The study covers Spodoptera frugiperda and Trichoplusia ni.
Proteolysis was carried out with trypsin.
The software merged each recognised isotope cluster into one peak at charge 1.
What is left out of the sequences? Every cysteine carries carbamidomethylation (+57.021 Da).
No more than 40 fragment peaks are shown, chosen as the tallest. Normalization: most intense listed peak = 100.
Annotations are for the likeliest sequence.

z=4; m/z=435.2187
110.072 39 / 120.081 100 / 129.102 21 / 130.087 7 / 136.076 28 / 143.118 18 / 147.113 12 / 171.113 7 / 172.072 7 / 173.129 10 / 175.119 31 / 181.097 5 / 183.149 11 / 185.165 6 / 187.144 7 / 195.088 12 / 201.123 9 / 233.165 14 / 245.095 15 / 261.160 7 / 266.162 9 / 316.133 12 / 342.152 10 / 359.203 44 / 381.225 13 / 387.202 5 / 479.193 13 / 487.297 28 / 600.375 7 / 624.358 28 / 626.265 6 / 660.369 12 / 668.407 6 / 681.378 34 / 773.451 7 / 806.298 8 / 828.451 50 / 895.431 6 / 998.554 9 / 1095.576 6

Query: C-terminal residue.
Arginine, i.e. R.

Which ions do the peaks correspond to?
110.072 → immonium H
120.081 → immonium F
136.076 → immonium Y
143.118 → internal GI-CO
171.113 → internal GI
172.072 → internal NG
175.119 → y1
181.097 → b2-CH4SO
195.088 → internal GH
233.165 → internal IF-CO
245.095 → b2
261.160 → internal IF
266.162 → internal HK
316.133 → b3
359.203 → y3
479.193 → b4
487.297 → y4
624.358 → y5
626.265 → b5
681.378 → y6
828.451 → y7
998.554 → y9
1095.576 → y10-NH3

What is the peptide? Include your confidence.
M(+15.99)PAYFNGIFGHKPSR (confident)

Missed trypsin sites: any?
Count: 0.

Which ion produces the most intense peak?
m/z 120.081 is identified as immonium F, representing the immonium ion of phenylalanine.